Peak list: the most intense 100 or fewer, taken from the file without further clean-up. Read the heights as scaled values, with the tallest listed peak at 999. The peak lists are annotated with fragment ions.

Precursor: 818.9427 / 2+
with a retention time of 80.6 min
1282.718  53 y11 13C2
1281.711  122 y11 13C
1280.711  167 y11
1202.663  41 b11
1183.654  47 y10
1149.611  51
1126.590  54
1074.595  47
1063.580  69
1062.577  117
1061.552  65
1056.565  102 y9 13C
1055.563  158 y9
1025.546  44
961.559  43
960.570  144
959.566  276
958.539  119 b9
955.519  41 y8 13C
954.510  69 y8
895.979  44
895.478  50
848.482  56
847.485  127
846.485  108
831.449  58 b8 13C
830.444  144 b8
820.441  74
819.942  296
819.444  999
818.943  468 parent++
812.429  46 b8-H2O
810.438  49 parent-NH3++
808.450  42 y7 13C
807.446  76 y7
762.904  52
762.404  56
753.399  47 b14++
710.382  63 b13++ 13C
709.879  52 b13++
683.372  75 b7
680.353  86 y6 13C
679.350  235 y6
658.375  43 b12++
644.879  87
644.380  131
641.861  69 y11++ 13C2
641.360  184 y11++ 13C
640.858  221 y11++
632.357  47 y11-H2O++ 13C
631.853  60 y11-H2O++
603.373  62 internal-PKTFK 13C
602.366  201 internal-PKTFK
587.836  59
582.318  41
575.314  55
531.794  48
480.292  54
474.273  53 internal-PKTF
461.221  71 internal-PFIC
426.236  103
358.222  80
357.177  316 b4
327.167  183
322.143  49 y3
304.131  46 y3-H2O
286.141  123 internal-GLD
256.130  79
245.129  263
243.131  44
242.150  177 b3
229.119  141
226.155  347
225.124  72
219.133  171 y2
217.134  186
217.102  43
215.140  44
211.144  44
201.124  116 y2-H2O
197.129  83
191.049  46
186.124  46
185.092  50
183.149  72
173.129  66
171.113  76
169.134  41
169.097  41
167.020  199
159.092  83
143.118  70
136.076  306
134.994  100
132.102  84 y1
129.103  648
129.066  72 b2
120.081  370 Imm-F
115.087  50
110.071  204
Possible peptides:
- AGLDPKTFKPFICSL	confident
Bonds covered: 12 of 14
Protein match: Proteasome subunit beta type-3 (PSMB3, P49720)

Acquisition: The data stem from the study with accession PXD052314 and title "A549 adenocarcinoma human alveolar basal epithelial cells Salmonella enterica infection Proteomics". Organisms in this study: Escherichia coli and Homo sapiens. The sample: strain: A549; material: cells. Data were acquired on peptides that had not been treated with a protease. Run on Orbitrap Exploris 480, fragmented with HCD.